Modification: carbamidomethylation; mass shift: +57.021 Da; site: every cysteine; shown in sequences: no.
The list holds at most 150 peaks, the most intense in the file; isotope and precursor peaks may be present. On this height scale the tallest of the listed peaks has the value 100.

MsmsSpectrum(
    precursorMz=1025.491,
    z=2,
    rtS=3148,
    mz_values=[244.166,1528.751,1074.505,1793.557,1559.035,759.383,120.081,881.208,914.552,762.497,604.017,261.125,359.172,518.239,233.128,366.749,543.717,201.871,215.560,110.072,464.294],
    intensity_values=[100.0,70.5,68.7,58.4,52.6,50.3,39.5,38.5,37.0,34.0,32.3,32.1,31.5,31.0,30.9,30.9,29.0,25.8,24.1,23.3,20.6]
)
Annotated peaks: 244.166 [y2], 1528.751 [y15], 1074.505 [y10], 759.383 [y7], 120.081 [Imm-F], 261.125 [b2], 359.172 [int. PFN], 518.239 [y4], 233.128 [a2]
Candidate sequences:
1. YPFNPNGSVSDIAGICNPK	probable
Calculated mass: 2048.9626 Da
Bonds covered: 6 of 18
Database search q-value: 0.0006

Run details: Conditions of this sample: organism: Treponema pedis; material: cell pellet. The enzyme used for digestion was trypsin. Data were collected on Q Exactive.